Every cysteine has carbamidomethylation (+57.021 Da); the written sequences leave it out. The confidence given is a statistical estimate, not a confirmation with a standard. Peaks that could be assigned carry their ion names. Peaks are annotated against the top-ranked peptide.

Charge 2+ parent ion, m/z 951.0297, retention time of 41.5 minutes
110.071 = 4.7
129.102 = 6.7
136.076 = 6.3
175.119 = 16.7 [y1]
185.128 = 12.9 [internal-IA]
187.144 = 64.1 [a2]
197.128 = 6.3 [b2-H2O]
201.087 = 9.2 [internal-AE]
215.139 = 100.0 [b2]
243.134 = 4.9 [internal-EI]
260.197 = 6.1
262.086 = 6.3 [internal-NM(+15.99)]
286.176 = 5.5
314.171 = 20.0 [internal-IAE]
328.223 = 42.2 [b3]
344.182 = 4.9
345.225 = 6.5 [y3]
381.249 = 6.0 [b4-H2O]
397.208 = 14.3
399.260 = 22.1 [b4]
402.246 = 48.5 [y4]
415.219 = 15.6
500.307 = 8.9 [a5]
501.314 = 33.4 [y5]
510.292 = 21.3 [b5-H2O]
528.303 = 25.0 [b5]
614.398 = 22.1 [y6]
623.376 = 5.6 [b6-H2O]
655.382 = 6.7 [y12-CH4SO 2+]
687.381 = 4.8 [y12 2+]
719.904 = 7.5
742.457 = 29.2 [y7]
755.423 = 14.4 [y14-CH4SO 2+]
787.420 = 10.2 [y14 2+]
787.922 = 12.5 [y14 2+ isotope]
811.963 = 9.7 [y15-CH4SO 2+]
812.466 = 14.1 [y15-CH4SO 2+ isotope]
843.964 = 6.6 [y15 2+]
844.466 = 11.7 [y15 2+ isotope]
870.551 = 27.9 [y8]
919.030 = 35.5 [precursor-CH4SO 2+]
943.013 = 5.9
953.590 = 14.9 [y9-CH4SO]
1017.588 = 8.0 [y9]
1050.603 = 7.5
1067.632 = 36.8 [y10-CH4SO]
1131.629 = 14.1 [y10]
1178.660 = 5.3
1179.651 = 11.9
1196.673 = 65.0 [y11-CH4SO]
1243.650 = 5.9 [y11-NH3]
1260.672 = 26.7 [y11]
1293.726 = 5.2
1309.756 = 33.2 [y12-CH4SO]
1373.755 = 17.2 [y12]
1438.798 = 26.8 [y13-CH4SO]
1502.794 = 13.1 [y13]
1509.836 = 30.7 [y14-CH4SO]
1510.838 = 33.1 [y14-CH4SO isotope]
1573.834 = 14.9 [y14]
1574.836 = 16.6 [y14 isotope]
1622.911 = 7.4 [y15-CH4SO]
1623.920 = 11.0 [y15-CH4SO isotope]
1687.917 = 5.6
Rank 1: TLIAEIENM(+15.99)KQIVGGIR
ID confidence: 99%
Close rivals: none
Formula: C82H145N23O26S
Monoisotopic mass: 1900.0452 Da
Precursor mass error: -0.2 ppm
Bonds covered: 14 of 16
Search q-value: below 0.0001
Stretches of unproven order: T1-L2, G15-I16

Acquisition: The biological material was derived from Prevotella intermedia ATCC 25611 = DSM 20706. The peptides come from proteins digested with trypsin. Instrument | Orbitrap Fusion Lumos.